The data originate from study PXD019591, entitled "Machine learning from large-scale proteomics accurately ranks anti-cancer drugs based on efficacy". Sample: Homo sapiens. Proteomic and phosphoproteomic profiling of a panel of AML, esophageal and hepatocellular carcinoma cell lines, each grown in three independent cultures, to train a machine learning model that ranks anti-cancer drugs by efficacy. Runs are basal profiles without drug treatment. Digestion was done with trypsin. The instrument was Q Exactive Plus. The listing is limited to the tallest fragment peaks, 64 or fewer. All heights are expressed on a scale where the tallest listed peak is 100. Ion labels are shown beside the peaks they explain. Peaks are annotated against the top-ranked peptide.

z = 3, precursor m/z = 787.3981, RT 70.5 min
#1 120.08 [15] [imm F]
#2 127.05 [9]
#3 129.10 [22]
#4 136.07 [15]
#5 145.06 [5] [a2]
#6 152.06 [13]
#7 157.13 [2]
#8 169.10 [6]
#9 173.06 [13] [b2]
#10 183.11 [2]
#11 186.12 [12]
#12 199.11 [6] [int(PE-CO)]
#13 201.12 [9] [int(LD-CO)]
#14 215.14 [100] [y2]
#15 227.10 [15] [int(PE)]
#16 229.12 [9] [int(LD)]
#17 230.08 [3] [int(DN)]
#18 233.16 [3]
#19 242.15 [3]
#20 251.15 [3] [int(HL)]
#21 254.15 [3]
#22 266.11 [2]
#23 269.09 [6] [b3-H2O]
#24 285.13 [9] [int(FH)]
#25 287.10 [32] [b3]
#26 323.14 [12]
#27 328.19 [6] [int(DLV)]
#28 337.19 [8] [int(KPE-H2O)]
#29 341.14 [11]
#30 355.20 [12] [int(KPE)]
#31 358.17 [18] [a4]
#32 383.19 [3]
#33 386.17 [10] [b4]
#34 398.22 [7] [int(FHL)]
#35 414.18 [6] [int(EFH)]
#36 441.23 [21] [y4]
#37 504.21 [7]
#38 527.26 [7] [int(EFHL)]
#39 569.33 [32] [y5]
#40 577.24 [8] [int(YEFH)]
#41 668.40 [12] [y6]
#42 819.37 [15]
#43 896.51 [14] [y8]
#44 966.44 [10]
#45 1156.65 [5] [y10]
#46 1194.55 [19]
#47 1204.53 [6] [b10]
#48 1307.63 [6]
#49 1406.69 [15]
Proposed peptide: GDNVYEFHLEFLDLVKPEPV
Assignment confidence: fairly confident, 90%
Theoretical neutral mass: 2359.1736 Da | Precursor mass error: -0.5 ppm | Explained intensity: 68% | Protein's organism: Homo sapiens | Measured neutral mass: 2359.172 Da | Residues whose order the peaks leave open: G1-D2, Y5-E10, F11-L12, D13-L14, P17-E18, P19-V20